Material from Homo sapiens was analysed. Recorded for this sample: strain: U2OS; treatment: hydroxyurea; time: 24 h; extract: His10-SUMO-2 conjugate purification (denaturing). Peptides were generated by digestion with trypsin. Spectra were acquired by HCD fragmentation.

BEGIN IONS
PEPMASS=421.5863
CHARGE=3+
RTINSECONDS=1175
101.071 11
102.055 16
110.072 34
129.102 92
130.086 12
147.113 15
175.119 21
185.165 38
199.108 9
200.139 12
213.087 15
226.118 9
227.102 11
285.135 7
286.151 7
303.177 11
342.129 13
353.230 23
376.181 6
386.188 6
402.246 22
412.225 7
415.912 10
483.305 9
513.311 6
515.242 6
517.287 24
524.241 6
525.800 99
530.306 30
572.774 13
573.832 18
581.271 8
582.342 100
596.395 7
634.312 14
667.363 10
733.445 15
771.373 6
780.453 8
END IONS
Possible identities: {"VLNRLHQVQR": "very high"}
Mods: none
Intensity explained: 59%
Bonds covered: 8 of 9
Species: Homo sapiens
Precursor neutral mass: 1261.737 Da
Stretches of unproven order: N3-R4
Marked peaks:
m/z 101.071: imm(Q)
m/z 110.072: imm(H)
m/z 175.119: y1
m/z 185.165: a2
m/z 286.151: y2-17
m/z 303.177: y2
m/z 402.246: y3
m/z 415.912: prec-17^3
m/z 483.305: b4
m/z 517.287: y8-17^2
m/z 525.800: y8^2
m/z 530.306: y4
m/z 573.832: y9-17^2
m/z 582.342: y9^2
m/z 667.363: y5
m/z 733.445: b6
m/z 780.453: y6